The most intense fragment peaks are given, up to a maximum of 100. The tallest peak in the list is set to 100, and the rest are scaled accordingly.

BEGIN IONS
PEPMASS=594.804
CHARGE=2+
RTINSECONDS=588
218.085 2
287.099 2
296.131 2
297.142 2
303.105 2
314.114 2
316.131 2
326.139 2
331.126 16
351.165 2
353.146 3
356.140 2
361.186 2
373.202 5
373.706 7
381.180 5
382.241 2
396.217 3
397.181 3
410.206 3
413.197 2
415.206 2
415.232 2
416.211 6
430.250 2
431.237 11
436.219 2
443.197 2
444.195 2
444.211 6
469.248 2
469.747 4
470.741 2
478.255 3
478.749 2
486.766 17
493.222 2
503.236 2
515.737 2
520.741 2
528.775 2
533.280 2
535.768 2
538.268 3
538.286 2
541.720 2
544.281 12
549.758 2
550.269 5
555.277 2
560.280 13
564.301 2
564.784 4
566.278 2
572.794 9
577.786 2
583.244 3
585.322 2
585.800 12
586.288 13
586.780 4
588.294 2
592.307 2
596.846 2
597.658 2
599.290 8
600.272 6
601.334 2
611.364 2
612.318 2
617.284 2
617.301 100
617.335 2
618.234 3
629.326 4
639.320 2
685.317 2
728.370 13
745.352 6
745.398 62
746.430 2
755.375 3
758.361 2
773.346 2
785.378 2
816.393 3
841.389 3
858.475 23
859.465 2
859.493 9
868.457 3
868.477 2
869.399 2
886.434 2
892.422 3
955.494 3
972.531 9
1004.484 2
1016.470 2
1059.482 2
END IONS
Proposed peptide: TDNLKGEQQR, 99%
Mods: none
Formula: C47H81N17O19
Theoretical neutral mass: 1187.5895 Da
Matched intensity: 64%
Cleavages seen: 8 of 9
Termini: one end was not made by the enzyme
Order not fixed by the main ion series: Q9-R10
Identified fragments:
331.126 b3
373.202 y6^2+
431.237 y3
444.211 b4
478.255 y8-17^2+
486.766 y8^2+
535.768 y9-17^2+
544.281 y9^2+
555.277 b5-17
560.280 y4
585.800 precursor-18^2+
586.288 precursor-17^2+
599.290 y5-18
600.272 y5-17
601.334 a6
617.301 y5
629.326 b6
728.370 y6-17
745.398 y6
858.475 y7
869.399 b8-17
886.434 b8
955.494 y8-17
972.531 y8

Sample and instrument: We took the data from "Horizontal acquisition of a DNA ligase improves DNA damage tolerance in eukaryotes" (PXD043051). Sampled organism(s): Adineta vaga. Recorded for this sample: material: whole animal soluble protein extract. Proteins were proteolysed with trypsin. The experiment used timsTOF Pro as its mass spectrometer.